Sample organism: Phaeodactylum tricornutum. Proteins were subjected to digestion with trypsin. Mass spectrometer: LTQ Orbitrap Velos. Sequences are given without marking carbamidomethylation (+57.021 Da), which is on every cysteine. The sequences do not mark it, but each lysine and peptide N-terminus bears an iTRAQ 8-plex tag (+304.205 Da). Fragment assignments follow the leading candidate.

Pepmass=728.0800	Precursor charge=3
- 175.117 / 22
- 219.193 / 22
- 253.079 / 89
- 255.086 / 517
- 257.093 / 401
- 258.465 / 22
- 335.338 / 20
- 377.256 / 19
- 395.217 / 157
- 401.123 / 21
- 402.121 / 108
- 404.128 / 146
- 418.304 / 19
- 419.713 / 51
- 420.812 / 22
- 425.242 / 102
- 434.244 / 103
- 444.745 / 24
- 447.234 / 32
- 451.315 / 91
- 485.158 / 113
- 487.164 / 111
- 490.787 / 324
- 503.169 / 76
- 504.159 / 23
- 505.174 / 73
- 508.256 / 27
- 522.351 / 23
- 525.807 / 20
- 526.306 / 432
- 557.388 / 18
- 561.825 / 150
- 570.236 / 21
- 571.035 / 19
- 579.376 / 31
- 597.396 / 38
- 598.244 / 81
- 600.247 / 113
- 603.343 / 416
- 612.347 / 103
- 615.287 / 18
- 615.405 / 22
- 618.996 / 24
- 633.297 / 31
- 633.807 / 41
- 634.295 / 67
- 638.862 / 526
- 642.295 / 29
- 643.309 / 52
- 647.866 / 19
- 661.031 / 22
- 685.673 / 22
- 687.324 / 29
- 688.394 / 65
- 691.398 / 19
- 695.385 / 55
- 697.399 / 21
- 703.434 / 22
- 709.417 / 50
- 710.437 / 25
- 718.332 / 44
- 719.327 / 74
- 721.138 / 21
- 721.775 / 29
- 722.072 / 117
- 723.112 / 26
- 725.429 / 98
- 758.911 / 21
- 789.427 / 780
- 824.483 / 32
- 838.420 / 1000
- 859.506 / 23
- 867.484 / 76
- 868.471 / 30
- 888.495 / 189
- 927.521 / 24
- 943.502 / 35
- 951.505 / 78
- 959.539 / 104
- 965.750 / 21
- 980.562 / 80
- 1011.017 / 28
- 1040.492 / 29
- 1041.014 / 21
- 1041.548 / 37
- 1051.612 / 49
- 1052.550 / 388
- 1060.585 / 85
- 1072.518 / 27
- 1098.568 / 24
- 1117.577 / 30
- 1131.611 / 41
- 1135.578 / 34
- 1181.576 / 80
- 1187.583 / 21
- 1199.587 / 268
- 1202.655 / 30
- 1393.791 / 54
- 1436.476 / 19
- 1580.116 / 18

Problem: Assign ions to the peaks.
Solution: 175.117 = y1, 508.256 = y4, 789.427 = y7, 395.217 = y7^2, 888.495 = y8, 444.745 = y8^2, 959.539 = y9, 1060.585 = y10, 1131.611 = y11, 1202.655 = y12, 709.417 = b4, 867.484 = b6, 980.562 = b7, 1051.612 = b8, 1393.791 = b12, 725.429 = y7-CH4SO, 691.398 = b4-H2O, 722.072 = prec-H2O^3

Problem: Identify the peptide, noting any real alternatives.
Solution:
  YAVASALAATAVPALVM[Oxidation]SR, very strong

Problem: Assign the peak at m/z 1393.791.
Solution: m/z 1393.791 is due to b12, that is, the first 12 residues (YAVASALAATAV), charge 1+.

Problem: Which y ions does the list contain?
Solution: y1, y4, y7, y8, y9, y10, y11 and y12.

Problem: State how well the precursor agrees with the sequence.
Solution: The expected m/z is 728.0784, making the error +2.2 ppm.